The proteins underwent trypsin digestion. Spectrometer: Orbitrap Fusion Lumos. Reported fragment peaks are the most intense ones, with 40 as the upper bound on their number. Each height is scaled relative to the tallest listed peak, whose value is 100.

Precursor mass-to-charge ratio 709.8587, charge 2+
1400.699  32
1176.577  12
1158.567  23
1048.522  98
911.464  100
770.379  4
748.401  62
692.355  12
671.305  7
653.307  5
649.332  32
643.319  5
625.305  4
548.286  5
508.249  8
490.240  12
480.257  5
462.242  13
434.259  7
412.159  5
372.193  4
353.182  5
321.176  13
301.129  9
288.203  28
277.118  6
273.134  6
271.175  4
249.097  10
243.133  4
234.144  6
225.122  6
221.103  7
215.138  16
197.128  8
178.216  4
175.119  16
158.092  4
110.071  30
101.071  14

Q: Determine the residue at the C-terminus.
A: Arginine, written R.

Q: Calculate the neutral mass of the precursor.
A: 1417.703 Da, calculated as (m/z − 1.00728) × 2.

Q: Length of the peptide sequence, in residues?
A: 11 residues.

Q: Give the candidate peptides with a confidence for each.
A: ELQHYVTMELR
ID confidence: firm, 99%
Also possible: n/a

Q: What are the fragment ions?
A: 101.071: Q immonium | 110.071: H immonium | 158.092: y1-NH3+ | 175.119: y1+ | 215.138: a2+ | 225.122: b2-H2O+ | 243.133: b2+ | 271.175: y2-NH3+ | 273.134: int(HY-CO) | 288.203: y2+ | 301.129: int(HY) | 353.182: b3-H2O+ | 480.257: a4+ | 490.240: b4-H2O+ | 508.249: b4+ | 548.286: y4+ | 649.332: y5+ | 653.307: b5-H2O+ | 748.401: y6+ | 770.379: b6+ | 911.464: y7+ | 1048.522: y8+ | 1158.567: y9-H2O+ | 1176.577: y9+

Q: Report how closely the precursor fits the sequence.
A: The expected m/z is 709.8585, making the error +0.3 ppm.

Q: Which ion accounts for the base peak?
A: Peak m/z 911.464 -> y7+: the last 7 residues (YVTMELR), charge 1+.

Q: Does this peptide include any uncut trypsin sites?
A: No missed sites.

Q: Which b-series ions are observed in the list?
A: b2, b4 and b6.